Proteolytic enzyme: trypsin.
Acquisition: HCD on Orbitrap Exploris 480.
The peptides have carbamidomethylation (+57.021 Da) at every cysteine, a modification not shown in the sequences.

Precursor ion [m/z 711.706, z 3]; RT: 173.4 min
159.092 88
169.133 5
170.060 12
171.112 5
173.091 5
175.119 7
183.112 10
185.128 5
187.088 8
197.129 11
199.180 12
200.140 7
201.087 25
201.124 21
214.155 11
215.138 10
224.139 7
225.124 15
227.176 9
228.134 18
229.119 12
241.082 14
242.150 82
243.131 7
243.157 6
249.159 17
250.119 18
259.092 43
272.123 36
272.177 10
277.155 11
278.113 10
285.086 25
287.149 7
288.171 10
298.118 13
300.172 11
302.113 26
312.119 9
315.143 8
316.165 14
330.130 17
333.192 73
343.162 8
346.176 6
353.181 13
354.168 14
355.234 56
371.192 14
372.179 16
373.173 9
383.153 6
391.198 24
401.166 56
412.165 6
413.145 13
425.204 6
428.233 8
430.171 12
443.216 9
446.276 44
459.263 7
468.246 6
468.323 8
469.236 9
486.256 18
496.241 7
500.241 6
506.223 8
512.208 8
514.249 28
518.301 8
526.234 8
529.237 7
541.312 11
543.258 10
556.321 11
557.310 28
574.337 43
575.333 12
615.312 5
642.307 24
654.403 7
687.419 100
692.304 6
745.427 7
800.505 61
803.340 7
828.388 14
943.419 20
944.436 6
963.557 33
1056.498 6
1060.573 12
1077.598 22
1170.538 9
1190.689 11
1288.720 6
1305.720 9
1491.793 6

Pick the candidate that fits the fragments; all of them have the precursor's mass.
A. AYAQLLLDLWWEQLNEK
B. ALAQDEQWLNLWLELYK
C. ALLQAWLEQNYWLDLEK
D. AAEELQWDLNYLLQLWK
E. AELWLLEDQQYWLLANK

D, peptide AAEELQWDLNYLLQLWK.

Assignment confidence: high
Fragment assignments:
| m/z | ion |
|---|---|
| 687.419 | y5 |
| 159.092 | imm W |
| 242.150 | int LQ |
| 333.192 | y2 |
| 800.505 | y6 |
| 355.234 | int LLQ |
| 401.166 | b4 |
| 446.276 | y3 |
| 259.092 | int EE |
| 574.337 | y4 |
| 272.123 | b3 |
| 963.557 | y7 |
| 514.249 | b5 |
| 557.310 | y4-NH3 |
| 302.113 | int WD |
| 201.087 | int AE |
| 642.307 | b6 |
| 391.198 | int LNY |
| 1077.598 | y8 |
| 201.124 | int DL-CO |
| 943.419 | b8 |
| 486.256 | a5 |
| 250.119 | int NY-CO |
| 228.134 | int LN |
| 330.130 | int AEE |
| 249.159 | int YL-CO |
| 372.179 | int EEL |
| 316.165 | y2-NH3 |
| 371.192 | int ELQ |
| 241.082 | int EE-H2O |
| 354.168 | int EEL-H2O |
| 828.388 | b7 |
| 353.181 | int ELQ-H2O |
| 229.119 | int DL |
| 430.171 | int QWD |
| 1060.573 | y8-NH3 |
| 199.180 | int LL-CO |
| 214.155 | int LQ-CO |
| 541.312 | int LQLW |
| 556.321 | y4-H2O |
| 277.155 | int YL |
| 300.172 | int LW |
| 1190.689 | y9 |
| 278.113 | int NY |
| 272.177 | int LW-CO |
| 543.258 | int LQWD |
| 373.173 | a4 |
| 1305.720 | y10 |
| 443.216 | int AEEL |
| 312.119 | int AEE-H2O |
| 227.176 | int LL |
| 1170.538 | b10 |
| 343.162 | int DLN |
| 506.223 | int DLNY |
| 315.143 | int QW |
| 287.149 | int QW-CO |
| 529.237 | int WDLN |
| 496.241 | b5-H2O |
| 200.140 | int LN-CO |
| 383.153 | b4-H2O |
| 1056.498 | b9 |
| 1491.793 | y11 |
| 173.091 | int AE-CO |